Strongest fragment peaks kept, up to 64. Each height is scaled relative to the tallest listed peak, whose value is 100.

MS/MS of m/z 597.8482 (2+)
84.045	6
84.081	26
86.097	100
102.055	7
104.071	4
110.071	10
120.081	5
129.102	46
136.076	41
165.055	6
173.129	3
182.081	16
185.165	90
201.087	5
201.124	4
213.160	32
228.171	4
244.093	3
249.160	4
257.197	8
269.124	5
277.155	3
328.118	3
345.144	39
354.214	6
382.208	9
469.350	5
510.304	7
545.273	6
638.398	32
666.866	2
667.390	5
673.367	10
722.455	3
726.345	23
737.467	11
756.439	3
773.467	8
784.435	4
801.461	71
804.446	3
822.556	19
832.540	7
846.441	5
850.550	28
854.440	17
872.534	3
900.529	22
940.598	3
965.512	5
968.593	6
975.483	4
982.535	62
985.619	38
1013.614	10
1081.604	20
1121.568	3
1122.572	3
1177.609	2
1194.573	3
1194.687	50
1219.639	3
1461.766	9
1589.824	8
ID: IVKKPGNIYY [very strong]
Mods: none | Precursor mass error: +0.8 ppm | Explained intensity: 67% | Cleavages seen: 7 of 9 | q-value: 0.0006 | From protein: Uncharacterized protein C1orf50 (C1orf50, Q9BV19) | Residues: 112-121 | Observed mass: 1193.682 Da | Stretches of unproven order: P5-N7
Labelled peaks: 84.081: Imm-K-NH3 | 86.097: Imm-L/I | 136.076: Imm-Y | 182.081: y1 | 185.165: a2 | 213.160: b2 | 228.171: internal VK | 249.160: internal IY-CO | 257.197: internal KK | 269.124: internal PGN | 277.155: internal IY | 345.144: y2 | 382.208: internal PGNI | 469.350: b4 | 545.273: internal PGNIY | 726.345: y6 | 737.467: b7 | 822.556: a8 | 832.540: b8-H2O | 850.550: b8 | 854.440: y7 | 965.512: y8-NH3 | 982.535: y8 | 985.619: a9 | 1013.614: b9 | 1081.604: y9 | 1194.687: precursor

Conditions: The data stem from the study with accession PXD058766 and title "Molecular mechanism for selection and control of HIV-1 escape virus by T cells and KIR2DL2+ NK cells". Organisms in this study: Homo sapiens and Human immunodeficiency virus 1. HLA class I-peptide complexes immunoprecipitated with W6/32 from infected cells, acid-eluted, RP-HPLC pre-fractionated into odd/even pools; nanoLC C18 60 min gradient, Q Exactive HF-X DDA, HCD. Conditions of this sample: strain: CD4.221-C*12:02; material: B lymphoblastoid cells; treatment: HIV-1 NL4-3 PolV472A infection; genotype: virus Pol V472A mutant; time: 3 days post infection; extract: HLA class I peptides (W6/32 immunoprecipitation); fraction: odd fraction pool. The peptides were measured without protease digestion.